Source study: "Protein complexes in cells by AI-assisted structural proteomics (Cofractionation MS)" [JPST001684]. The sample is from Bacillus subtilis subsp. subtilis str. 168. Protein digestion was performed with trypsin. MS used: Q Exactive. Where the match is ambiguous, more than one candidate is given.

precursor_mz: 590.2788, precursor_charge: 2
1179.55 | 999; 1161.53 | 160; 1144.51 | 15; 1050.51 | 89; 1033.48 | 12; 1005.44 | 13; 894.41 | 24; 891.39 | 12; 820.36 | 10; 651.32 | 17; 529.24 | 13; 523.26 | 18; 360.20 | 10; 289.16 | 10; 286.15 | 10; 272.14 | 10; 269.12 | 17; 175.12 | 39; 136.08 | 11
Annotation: y1 at 175.12, y2 at 289.16, y3 at 360.20, y4 at 523.26, y5 at 651.32, y7 at 894.41, y8 at 1050.51, b2 at 286.15, b4 at 529.24, b6 at 820.36, b7 at 891.39, b8 at 1005.44, y2-NH3 at 272.14, y8-NH3 at 1033.48, b2-NH3 at 269.12, p at 1179.55, Imm-Y at 136.08
Possible sequences: {"ERNEQYANR": "99%"}
Monoisotopic mass: 1178.5428 Da
Precursor mass error: +0.2 ppm
Explained intensity: 88%
Protein's organism: Bacillus subtilis
Measured neutral mass: 1178.543 Da